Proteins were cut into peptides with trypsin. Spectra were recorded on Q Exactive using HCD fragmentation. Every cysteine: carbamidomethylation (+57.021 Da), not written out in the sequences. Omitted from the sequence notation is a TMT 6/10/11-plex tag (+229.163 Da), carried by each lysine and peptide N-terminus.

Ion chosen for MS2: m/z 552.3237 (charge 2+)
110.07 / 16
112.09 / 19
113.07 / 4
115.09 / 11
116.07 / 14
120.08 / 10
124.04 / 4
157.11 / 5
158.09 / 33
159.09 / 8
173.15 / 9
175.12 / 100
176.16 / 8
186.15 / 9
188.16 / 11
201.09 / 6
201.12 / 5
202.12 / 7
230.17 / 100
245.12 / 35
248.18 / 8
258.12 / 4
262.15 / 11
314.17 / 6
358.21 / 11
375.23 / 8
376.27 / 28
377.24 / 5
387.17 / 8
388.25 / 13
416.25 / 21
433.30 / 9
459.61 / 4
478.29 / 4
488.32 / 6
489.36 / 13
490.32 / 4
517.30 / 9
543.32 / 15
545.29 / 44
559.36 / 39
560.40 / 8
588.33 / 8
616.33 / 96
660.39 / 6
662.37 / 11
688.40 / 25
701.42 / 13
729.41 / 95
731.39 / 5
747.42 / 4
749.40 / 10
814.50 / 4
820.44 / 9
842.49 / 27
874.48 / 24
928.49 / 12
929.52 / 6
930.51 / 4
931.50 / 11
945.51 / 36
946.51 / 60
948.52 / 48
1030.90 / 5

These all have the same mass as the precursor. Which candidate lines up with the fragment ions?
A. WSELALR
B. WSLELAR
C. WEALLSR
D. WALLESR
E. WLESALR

C
Series b and y, matched ions: 4 for A, 4 for B, 12 for C, 6 for D and 4 for E.

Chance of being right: 99%
Identified fragments: 175.12 = y1; 230.17 = intact tag; 616.33 = b3; 729.41 = b4; 545.29 = b2; 559.36 = y5; 245.12 = y2-NH3; 158.09 = y1-NH3; 842.49 = b5; 688.40 = y6; 416.25 = b1; 112.09 = imm. R-NH3; 543.32 = prec-H2O²⁺; 388.25 = a1; 701.42 = a4; 262.15 = y2; 358.21 = y3-NH3; 517.30 = a2; 159.09 = imm. W; 588.33 = a3; 375.23 = y3; 314.17 = int. EAL; 929.52 = b6; 488.32 = y4; 201.09 = int. EA; 201.12 = int. LS; 157.11 = y1-H2O; 814.50 = a5